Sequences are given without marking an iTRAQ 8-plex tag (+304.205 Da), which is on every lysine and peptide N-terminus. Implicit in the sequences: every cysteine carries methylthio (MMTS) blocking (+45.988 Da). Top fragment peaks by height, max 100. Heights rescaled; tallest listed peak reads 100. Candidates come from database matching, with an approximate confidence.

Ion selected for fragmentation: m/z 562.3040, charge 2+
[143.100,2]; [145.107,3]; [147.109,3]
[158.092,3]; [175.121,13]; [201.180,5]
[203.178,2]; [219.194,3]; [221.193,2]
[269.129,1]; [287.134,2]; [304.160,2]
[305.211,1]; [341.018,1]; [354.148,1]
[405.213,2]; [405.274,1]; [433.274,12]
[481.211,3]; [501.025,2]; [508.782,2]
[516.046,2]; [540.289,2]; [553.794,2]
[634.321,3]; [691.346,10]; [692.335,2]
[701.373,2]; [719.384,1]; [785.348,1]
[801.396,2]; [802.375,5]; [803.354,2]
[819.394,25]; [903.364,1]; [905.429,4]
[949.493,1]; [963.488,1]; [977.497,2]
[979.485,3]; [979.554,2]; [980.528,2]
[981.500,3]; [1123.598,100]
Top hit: QGAGTTER - 98%
Modifications: only the fixed ones
Elemental formula: C38[13C]7H78N15[15N]O17
Calculated mass: 1122.5936 Da
Share of listed intensity explained: 21%
Bond coverage: 5 of 7
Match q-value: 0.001
Taxon: Homo sapiens
Measured neutral mass: 1122.593 Da
Fragment matches:
- 175.12: y1
- 304.16: y2
- 405.21: y3
- 634.32: y6
- 691.35: y7
- 433.27: b1
- 949.49: b7
- 158.09: y1-NH3
- 287.13: y2-NH3
- 405.27: a1
- 553.79: prec-NH3++

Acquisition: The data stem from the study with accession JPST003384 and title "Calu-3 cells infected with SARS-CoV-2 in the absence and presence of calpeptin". Source species: Homo sapiens. Recorded for this sample: strain: Calu-3; material: cells. The protease here was trypsin. MS instrument: TripleTOF 5600.